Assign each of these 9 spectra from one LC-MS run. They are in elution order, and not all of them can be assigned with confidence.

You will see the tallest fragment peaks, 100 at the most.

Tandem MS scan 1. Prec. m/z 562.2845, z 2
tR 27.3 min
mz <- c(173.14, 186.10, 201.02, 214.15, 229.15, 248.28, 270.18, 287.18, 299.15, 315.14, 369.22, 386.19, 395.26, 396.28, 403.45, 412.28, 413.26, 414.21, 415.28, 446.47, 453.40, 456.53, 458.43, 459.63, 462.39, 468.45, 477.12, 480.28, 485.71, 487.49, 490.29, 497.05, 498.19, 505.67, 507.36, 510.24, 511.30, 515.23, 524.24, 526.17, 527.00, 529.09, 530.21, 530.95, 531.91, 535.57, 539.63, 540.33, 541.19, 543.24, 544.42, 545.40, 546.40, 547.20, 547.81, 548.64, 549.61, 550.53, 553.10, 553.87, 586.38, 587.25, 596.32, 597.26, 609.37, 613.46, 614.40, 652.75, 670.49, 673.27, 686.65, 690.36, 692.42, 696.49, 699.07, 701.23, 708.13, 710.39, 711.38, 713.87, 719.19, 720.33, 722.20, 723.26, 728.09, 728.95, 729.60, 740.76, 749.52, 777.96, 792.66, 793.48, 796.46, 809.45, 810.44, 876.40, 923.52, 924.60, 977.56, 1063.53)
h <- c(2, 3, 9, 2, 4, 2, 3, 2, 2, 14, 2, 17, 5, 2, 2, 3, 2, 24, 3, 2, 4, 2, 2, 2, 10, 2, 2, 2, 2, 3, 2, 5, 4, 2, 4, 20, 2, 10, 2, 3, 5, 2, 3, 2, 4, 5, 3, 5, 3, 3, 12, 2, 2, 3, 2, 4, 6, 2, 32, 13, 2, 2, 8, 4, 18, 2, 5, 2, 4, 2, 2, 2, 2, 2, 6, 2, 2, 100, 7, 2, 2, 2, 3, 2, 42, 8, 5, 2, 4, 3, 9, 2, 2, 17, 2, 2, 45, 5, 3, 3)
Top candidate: AENVTVDFTK
How sure: high
PTMs: none | Error: -1.1 ppm | Matched intensity: 56% | Taxon: Bacillus subtilis | Neutral mass: 1122.554 Da
Fragment matches: y3 +FTK 395.26, y4 +D 510.24, y5 +V 609.37, y6 +T 710.39, y7 +V 809.45, y8 +N 923.52, y8^2 462.39, b2 +AE 201.02, b3 +N 315.14, b4 +V 414.21, b5 +T 515.23, b6 +V 614.40, b8 +DF 876.40, b9 +T 977.56, b6-H2O 596.32, a4 386.19, a6 586.38, p-H2O^2 553.10, b4 iso1 415.28, y4 iso1 511.30, y7 iso1 810.44, y8 iso1 924.60

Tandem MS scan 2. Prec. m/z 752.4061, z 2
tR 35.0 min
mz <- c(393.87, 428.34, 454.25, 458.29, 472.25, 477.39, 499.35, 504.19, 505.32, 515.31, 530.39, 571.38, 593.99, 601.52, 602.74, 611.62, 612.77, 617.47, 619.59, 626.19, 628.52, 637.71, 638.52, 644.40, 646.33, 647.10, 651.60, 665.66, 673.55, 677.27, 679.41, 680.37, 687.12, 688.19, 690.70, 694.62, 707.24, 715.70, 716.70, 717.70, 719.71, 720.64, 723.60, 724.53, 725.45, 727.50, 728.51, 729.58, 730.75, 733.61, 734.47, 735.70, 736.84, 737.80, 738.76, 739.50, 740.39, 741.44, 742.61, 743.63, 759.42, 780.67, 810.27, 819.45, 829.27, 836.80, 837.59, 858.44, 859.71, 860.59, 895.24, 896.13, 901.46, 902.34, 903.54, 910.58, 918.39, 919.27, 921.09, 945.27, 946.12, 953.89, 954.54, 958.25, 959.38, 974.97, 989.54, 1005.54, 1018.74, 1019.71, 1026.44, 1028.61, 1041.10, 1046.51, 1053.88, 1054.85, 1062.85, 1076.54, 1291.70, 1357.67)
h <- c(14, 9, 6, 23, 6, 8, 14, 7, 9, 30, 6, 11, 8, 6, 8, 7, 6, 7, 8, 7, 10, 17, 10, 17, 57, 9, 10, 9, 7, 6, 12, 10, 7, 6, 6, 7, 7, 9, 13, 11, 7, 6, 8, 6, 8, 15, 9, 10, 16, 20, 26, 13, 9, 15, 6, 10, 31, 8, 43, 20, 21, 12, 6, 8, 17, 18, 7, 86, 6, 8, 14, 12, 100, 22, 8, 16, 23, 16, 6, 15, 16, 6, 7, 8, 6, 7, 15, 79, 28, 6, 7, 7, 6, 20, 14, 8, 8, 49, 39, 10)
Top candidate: VISQAFVDEGPTLK
How sure: high
PTMs: none | Error: -0.3 ppm | Matched intensity: 34% | Taxon: Bacillus subtilis | Neutral mass: 1502.798 Da
Fragment matches: y4 458.29, y5 +G 515.31, y6 +E 644.40, y7 +D 759.42, y8 +V 858.44, y9 +F 1005.54, y10 +A 1076.54, y12 +SQ 1291.70, b4 428.34, b5 +A 499.35, b6 +F 646.33, b8 +VD 860.59, b9 +E 989.54, b10 +G 1046.51, b13 +PTL 1357.67, b7-H2O 727.50, b10-H2O 1028.61, b7-H2O iso1 728.51

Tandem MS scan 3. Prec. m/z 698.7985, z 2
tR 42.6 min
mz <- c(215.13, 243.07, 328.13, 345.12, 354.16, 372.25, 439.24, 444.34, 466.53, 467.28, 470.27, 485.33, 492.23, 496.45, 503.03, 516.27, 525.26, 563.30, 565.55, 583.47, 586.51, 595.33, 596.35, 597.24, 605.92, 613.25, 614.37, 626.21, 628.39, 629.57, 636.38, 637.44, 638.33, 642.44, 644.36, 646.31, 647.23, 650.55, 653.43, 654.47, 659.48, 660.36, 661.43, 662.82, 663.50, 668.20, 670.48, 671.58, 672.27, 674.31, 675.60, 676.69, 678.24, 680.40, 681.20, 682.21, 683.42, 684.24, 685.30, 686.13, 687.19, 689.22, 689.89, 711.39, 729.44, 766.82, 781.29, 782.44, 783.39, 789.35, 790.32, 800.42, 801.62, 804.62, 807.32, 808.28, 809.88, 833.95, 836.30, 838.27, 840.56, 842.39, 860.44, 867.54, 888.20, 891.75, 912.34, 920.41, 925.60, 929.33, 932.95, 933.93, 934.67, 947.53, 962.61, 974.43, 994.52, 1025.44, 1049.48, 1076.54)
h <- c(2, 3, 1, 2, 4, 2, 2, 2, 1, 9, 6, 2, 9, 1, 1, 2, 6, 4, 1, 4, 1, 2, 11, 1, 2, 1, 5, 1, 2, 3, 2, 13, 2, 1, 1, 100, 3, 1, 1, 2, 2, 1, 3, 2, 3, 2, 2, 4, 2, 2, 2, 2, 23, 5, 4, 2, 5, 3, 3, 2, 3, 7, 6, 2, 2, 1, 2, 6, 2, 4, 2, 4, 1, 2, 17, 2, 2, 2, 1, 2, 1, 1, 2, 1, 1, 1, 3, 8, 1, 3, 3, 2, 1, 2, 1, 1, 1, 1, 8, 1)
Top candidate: EIELEDAFENMG
How sure: fairly high
PTMs: none | Error: -2.8 ppm | Matched intensity: 14% | Taxon: Bacillus subtilis | Neutral mass: 1395.582 Da
Fragment matches: y8 912.34, b2 +EI 243.07, b4 +EL 485.33, b5 +E 614.37, b6 +D 729.44, b7 +A 800.42, b3-H2O 354.16, b4-H2O 467.28, b5-H2O 596.35, b6-H2O 711.39, b7-H2O 782.44, b8-H2O 929.33, b7-H2O iso1 783.39

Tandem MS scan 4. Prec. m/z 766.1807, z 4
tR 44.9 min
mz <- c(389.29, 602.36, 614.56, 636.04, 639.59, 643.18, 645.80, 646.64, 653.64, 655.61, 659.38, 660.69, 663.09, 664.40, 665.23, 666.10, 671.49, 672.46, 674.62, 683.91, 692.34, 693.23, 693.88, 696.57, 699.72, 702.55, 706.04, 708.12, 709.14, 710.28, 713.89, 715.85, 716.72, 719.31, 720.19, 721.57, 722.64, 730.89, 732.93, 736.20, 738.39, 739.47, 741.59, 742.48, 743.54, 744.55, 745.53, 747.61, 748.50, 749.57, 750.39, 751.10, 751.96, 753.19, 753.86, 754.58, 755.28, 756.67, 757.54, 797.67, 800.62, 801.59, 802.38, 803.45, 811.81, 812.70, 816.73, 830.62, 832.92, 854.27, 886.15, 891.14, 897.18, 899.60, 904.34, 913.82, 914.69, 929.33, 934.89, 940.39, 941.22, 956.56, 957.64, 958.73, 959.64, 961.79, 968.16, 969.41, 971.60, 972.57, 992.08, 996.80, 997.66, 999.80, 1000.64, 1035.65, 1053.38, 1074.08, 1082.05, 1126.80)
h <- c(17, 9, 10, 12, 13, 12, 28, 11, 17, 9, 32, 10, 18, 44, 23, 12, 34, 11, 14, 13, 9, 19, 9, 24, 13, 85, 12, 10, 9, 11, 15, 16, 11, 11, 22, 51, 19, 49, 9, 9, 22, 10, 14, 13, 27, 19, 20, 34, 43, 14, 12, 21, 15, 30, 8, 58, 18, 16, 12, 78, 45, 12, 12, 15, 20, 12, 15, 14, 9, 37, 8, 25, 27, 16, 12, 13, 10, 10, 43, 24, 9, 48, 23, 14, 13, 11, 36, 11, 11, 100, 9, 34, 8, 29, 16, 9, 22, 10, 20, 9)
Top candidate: ILRGGAFKPRTSPYDFQGLGVEGLQILK via the M+1 peak
How sure: high
PTMs: none | Matched intensity: 37% | Taxon: Bacillus subtilis | Neutral mass: 3060.694 Da (M+1 peak)
Fragment matches: y5 614.56, y6 +G 671.49, y7 +E 800.62, y8 +V 899.60, y9 +G 956.56, y11 +GL 1126.80, b15^2 830.62, b17^2 +FQ 968.16, b18^2 +G 996.80, b19^2 +L 1053.38, b19^3 702.55, b20^3 +G 721.57, b21^3 +V 754.58, b22^3 +E 797.67, b24^3 +GL 854.27, b26^3 +QI 934.89, b27^3 +L 972.57, y6 iso1 672.46, y7 iso1 801.59, y9 iso1 957.64

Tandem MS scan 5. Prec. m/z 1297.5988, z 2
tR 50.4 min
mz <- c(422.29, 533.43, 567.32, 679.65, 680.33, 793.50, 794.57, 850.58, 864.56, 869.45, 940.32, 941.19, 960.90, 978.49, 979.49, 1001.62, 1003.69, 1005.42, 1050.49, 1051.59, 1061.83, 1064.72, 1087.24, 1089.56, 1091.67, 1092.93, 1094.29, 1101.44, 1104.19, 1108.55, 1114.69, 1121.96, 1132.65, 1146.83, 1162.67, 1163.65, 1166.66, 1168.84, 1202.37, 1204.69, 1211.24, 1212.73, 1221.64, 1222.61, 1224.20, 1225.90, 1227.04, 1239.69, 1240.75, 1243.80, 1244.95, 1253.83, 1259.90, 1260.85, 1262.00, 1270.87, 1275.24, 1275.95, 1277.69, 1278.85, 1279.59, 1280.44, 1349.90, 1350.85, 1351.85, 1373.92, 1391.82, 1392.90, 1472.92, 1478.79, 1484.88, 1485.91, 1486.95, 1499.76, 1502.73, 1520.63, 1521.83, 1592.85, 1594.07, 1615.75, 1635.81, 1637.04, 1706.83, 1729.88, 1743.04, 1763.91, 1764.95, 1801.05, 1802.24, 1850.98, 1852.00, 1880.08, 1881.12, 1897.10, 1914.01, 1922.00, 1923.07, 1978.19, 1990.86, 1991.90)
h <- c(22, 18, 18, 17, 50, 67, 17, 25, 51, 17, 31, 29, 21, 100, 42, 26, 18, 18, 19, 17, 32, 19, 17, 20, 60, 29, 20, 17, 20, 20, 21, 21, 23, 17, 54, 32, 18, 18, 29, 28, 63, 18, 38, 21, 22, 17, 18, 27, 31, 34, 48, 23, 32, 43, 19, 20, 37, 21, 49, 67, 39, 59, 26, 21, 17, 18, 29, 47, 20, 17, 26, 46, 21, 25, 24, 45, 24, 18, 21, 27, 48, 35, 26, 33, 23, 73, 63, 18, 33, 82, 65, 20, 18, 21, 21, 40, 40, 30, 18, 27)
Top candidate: GAEITISASGADENDALNALEET[Formyl]M[Oxidation]K
How sure: fairly high
PTMs: formylation on T23 and oxidation on M24 | Error: +5.0 ppm | Matched intensity: 16% | Taxon: Bacillus subtilis | Neutral mass: 2593.183 Da
Fragment matches: y9 1092.93, y11 +DA 1278.85, y12 +N 1392.90, y16 1764.95, y17 +S 1852.00, y18 +A 1923.07, b16 1502.73, b17 +L 1615.75, b18 +N 1729.88, b19 +A 1801.05, b20 +L 1914.01, b16-H2O 1484.88, b20-NH3 1897.10

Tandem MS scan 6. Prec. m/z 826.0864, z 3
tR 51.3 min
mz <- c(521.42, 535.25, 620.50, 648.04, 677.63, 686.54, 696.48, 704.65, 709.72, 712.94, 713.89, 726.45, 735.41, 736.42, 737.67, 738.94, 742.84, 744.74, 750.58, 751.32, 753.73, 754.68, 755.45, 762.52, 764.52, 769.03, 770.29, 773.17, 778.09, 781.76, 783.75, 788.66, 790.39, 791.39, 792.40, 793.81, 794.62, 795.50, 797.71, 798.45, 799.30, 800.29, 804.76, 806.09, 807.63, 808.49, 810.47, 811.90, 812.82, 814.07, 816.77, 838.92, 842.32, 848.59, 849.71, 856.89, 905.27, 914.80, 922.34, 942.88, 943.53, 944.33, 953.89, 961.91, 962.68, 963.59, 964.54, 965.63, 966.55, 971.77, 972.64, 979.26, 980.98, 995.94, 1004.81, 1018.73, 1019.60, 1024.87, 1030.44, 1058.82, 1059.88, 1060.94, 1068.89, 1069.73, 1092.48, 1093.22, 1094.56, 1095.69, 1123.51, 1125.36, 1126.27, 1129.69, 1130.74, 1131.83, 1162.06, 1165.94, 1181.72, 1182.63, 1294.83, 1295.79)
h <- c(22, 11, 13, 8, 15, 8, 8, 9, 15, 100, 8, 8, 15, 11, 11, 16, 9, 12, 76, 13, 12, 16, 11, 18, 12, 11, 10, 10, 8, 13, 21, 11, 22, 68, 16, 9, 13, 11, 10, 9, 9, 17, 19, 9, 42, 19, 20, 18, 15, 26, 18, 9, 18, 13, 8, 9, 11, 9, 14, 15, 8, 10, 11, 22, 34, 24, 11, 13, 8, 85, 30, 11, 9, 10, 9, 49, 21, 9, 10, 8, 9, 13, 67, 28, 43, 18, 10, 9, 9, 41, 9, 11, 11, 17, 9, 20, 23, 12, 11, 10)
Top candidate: NIIH[Carbamidomethyl]GSDSLESAEREINIFFK
How sure: medium
Neutral mass: 2475.237 Da
Fragment matches: y11^2 677.63, y13^2 +LE 798.45, y17^2 971.77, y18^2 +H[Carbamidomethyl] 1068.89, y18^3 712.94, y19^2 +I 1125.36, y19^3 750.58, y20^2 +I 1181.72, b4 535.25, b10 1123.51, b15^2 848.59, b18^2 +INI 1018.73, b19^2 +F 1092.48

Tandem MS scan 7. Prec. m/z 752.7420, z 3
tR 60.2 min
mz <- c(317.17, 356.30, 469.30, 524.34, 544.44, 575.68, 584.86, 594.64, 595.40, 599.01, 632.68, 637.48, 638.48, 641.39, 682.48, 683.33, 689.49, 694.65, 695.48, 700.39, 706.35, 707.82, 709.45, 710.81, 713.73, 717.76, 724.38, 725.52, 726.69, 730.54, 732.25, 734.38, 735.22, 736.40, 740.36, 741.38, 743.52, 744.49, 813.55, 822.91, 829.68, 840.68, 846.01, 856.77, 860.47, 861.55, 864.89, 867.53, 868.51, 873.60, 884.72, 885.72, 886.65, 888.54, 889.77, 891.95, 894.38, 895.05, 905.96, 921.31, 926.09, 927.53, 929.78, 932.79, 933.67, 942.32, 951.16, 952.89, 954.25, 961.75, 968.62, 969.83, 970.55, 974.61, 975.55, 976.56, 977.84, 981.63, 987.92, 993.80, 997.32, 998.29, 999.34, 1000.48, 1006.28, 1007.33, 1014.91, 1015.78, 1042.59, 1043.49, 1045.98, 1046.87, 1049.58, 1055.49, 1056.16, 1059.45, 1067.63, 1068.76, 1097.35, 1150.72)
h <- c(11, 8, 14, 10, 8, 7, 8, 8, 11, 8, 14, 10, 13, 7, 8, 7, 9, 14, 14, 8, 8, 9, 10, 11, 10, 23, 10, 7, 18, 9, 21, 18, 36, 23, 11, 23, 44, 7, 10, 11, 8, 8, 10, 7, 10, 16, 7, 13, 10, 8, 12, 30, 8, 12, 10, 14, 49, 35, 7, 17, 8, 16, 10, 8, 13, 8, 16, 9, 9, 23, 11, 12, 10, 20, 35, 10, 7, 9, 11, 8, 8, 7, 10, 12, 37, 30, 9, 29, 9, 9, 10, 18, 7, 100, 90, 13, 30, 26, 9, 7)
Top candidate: LLEIPSDVTVTLNDN[Deamidated]NTVAVK
How sure: very low
Not ruled out: LLEIPSDVTVTLNDNN[Deamidated]TVAVK, very low; LLEIPSDVTVTLN[Deamidated]DNNTVAVK, very low
Taxon: Bacillus subtilis | Neutral mass: 2255.204 Da
Fragment matches (best match): y3 +AVK 317.17, y9 975.55, y11^2 +TL 595.40, y16^2 846.01, y17^2 +P 894.38, y18^2 +I 951.16, y19^2 +E 1015.78, b3 +LLE 356.30, b4 +I 469.30, b8 867.53, b9 +T 968.62, b10 +V 1067.63, b11^2 +T 584.86, b12^2 +L 641.39, b15^2 +NDN[Deamidated] 813.55, b18^2 +NTV 970.55, b19^2 +A 1006.28, b20^2 +V 1055.49, b10-H2O 1049.58, b11-H2O 1150.72, y8 or b16-H2O^2 861.55, y9 iso1 976.56

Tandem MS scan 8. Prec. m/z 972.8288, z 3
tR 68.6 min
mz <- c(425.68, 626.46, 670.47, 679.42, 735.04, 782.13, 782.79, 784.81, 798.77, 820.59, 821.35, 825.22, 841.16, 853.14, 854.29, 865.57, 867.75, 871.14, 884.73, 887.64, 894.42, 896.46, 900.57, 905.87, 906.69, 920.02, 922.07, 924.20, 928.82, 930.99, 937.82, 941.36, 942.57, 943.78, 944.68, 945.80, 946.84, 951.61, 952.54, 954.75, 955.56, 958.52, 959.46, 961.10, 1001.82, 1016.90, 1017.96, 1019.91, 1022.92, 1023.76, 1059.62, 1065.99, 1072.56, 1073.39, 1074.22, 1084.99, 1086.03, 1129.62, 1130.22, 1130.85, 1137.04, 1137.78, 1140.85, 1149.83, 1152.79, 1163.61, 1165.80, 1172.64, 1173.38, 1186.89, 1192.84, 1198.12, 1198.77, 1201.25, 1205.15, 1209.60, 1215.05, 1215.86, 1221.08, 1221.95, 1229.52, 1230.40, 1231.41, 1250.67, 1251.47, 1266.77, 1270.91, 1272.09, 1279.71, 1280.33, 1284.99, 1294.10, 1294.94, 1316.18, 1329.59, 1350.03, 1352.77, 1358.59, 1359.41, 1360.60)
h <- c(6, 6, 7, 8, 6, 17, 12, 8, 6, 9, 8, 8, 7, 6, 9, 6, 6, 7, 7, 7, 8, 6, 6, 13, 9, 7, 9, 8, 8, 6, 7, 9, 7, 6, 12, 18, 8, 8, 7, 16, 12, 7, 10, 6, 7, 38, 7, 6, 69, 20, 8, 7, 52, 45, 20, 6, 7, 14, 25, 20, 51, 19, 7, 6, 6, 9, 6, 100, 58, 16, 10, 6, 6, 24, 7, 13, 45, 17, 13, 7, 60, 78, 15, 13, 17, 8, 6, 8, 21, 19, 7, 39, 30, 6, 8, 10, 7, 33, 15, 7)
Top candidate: SLEEGQEVSFEIVEGN[Deamidated]RGPQASNVVKL
How sure: medium
Not ruled out: SLEEGQEVSFEIVEGNRGPQ[Deamidated]ASNVVKL, very low; SLEEGQEVSFEIVEGNRGPQASN[Deamidated]VVKL, very low
Neutral mass: 2915.465 Da
Fragment matches (best match): y17^2 905.87, y19^2 +SF 1022.92, y20^2 +V 1072.56, y21^2 +E 1137.04, y22^2 +Q 1201.25, y23^2 +G 1229.52, y24^2 +E 1294.10, y25^2 +E 1358.59, b9 959.46, b21^2 1129.62, b22^2 +S 1173.38, b23^2 +N 1230.40, b24^2 +V 1279.71, b25^2 +V 1329.59, b8-H2O 854.29, b9-H2O 941.36

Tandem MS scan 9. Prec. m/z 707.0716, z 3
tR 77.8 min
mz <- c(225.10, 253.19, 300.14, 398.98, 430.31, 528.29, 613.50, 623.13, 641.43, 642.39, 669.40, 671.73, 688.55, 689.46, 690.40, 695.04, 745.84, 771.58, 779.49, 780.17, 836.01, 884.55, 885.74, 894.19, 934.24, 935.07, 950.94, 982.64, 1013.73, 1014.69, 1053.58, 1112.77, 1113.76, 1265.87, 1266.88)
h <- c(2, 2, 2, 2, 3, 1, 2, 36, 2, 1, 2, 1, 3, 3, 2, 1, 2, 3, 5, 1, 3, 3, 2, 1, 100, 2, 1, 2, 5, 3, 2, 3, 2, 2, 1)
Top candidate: [Delta:H(2)C(2)]-ILPVLPDDLIERATASLEK
How sure: very low
Neutral mass: 2118.193 Da
Fragment matches: y14^2 779.49, y15^2 +L 836.01, y17^2 +PV 934.24, b2 +[Delta:H(2)C(2)]-IL 253.19, b11^2 or y17^3 623.13

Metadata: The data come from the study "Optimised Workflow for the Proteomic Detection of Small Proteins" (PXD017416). The sample was prepared from Bacillus subtilis subsp. subtilis str. 168. Conditions of this sample: strain: 168 trp+; material: cells (intracellular proteins); extract: Lys-C digest; method: LTQ Orbitrap Elite, CID. MS/MS fragmentation: CID. Fragment m/z values are accurate only to about 0.5.